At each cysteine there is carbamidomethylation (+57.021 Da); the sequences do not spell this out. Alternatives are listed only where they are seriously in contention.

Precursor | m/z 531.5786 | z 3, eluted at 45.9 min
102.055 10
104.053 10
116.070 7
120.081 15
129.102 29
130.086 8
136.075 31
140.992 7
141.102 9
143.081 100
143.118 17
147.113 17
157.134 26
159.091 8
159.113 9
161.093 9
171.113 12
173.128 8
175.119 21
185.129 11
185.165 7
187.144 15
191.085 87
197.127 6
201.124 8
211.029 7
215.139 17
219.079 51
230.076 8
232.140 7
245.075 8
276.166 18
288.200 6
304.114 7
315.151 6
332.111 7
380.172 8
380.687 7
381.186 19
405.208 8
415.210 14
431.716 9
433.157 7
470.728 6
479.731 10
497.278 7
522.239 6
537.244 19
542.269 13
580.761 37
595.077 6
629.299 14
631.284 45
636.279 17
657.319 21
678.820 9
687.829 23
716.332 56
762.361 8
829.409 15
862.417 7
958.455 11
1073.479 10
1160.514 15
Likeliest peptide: SMLTSDELSSHETR (0.99)
Formula: C63H105N19O27S | Calculated mass: 1591.7148 Da | Precursor error: -0.5 ppm
Identified fragments: 102.06 Imm-E, 104.05 Imm-M, 173.13 internal LS-CO, 175.12 y1, 187.14 internal LT-CO, 191.09 a2, 197.13 internal LT-H2O, 201.12 internal LS, 215.14 internal LT, 219.08 b2, 245.08 internal DE, 276.17 y2, 304.11 internal TSD, 315.15 y5²⁺, 405.21 y3, 415.21 y7²⁺, 433.16 internal TSDE, 470.73 y8-H2O²⁺, 479.73 y8²⁺, 537.24 y9²⁺, 542.27 y4, 580.76 y10²⁺, 629.30 y5, 631.28 y11²⁺, 678.82 y12-H2O²⁺, 687.83 y12²⁺, 716.33 y6, 829.41 y7, 958.46 y8, 1073.48 y9, 1160.51 y10

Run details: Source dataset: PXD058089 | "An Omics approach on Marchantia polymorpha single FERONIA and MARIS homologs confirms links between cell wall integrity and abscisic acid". Sample source (organism): Marchantia polymorpha. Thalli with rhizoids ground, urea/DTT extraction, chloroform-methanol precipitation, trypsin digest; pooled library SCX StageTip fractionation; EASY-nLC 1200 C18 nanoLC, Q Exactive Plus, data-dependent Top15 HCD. Conditions of this sample: run type: fraction series; material: thallus with rhizoids; pooled conditions: Tak-1, Tak-2, Mpfer-1, Mpmri-1; extract: strong cation exchange fractionation; fraction: SCX fraction 7. Digestion: trypsin. Acquired on Q Exactive Plus with HCD.